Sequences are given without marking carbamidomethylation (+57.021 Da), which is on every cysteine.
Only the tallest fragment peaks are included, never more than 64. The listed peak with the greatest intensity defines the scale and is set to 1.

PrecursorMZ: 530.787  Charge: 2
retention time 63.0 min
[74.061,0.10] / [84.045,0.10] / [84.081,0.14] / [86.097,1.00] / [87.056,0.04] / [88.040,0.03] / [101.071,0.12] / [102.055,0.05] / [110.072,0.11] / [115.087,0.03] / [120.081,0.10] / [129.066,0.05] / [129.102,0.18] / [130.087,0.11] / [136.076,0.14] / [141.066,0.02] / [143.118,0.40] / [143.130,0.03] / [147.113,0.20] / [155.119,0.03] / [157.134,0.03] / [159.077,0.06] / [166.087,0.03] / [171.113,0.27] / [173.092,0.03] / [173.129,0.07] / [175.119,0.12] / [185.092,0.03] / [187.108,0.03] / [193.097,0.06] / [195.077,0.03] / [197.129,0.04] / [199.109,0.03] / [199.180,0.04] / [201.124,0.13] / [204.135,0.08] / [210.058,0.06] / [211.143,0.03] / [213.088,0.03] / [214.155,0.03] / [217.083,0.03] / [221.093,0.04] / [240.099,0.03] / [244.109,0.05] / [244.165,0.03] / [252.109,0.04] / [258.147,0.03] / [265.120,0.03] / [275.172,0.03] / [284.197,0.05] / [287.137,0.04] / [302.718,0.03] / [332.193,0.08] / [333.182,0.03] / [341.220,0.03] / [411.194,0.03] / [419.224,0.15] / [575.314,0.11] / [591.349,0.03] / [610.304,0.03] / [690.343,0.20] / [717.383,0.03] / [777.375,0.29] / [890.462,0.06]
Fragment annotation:
147.113  y1 +K
204.135  y2 +G
275.172  y3 +A
332.193  y4 +G
419.224  y5 +S
575.314  y7 +GV
690.343  y8 +N(deam)
777.375  y9 +S
890.462  y10 +L
171.113  b2 +GL
284.197  b3 +L
129.102  y1-H2O
130.087  y1-NH3
187.108  y2-NH3
258.147  y3-NH3
143.118  a2
101.071  GA-CO internal
129.066  GA internal
173.129  LS-CO internal
201.124  LS internal
84.081  immonium K-NH3
86.097  immonium L/I
Putative IDs:
1. GLLSN(deam)GVSGAGK	very strong, 99%
Mods: deamidation on N5
Elemental formula: C44H77N13O17
Calculated mass: 1059.5560 Da
Protein's organism: Caenorhabditis elegans
Order taken from the database: G1-L2, G6-V7

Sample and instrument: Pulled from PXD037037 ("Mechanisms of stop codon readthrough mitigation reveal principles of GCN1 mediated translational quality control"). Species listed for the study: Caenorhabditis elegans and Homo sapiens. Proteolysis: trypsin. Mass spectrometer: Q Exactive HF. Fragmentation method: HCD.